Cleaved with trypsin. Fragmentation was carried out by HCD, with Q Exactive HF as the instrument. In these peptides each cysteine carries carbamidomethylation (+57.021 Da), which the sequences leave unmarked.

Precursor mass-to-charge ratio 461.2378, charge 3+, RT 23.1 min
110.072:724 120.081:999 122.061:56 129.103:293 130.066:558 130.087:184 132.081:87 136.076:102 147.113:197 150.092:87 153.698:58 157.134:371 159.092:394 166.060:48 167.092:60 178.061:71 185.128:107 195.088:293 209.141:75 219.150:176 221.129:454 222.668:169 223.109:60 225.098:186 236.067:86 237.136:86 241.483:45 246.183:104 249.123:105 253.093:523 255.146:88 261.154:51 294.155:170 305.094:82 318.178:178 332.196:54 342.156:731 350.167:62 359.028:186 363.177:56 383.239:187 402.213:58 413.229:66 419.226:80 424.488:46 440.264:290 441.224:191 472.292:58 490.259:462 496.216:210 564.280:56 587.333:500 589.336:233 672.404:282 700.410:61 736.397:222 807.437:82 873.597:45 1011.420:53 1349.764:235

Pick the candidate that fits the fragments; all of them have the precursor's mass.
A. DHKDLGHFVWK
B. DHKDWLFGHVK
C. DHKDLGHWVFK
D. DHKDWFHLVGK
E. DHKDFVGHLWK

Candidate B, DHKDWLFGHVK. Matching the b and y ions to the spectrum gives 3 for A, 8 for B, 3 for C, 4 for D and 3 for E.

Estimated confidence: secure
Ion assignments:
y(1): 147.113
y(2): 246.183
y(3): 383.239
y(4): 440.264
y(5): 587.333
y(6): 700.410
b(2): 253.093
b(4): 496.216
y(1)-H2O: 129.103
y(1)-NH3: 130.087
b(3)-H2O: 363.177
a(2): 225.098
int. GHV: 294.155
int. FGH: 342.156
int. FGHV: 441.224
Imm-H: 110.072
Imm-F: 120.081
Imm-W: 159.092
Further peaks fit a co-eluting peptide: LAFVATGGGK (2+), giving b(2) 185.128, y(3) 261.154, y(4) 318.178, b(3) 332.196, y(5) 419.226, y(6) 490.259, y(7) 589.336, y(8) 736.397, y(9) 807.437